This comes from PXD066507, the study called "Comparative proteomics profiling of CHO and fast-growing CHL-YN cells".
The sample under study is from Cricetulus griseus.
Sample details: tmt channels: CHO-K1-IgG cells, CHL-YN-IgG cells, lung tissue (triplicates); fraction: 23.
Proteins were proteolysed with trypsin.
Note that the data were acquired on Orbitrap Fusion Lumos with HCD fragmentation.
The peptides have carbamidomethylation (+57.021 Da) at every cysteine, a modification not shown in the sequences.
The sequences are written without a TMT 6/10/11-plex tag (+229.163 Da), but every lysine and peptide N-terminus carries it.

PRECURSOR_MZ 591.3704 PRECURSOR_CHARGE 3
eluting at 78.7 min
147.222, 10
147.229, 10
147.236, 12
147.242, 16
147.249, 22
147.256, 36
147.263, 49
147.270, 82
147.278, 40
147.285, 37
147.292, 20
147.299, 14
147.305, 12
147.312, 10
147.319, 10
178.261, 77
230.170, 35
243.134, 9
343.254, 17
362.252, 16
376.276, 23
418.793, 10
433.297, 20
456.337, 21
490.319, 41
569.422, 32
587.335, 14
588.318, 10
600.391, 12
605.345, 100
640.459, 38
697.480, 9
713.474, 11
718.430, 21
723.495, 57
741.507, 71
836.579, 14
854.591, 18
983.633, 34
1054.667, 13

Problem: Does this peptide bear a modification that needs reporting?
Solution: Reportable modification: yes; deamidation on N10.

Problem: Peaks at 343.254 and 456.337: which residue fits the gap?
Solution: Delta = 113.083; match: leucine or isoleucine (L/I) (residue mass 113.084).

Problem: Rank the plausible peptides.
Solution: LLLATLEAIN[Deamidated]GGK, 99%

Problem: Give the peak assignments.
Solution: 376.276: y(1) | 433.297: y(2) | 490.319: y(3) | 605.345: y(4) | 718.430: y(5) | 343.254: b(1) | 456.337: b(2) | 569.422: b(3) | 640.459: b(4) | 741.507: b(5) | 854.591: b(6) | 983.633: b(7) | 1054.667: b(8) | 587.335: y(4)-H2O | 588.318: y(4)-NH3 | 723.495: b(5)-H2O | 836.579: b(6)-H2O | 243.134: int. LE | 230.170: cleaved tag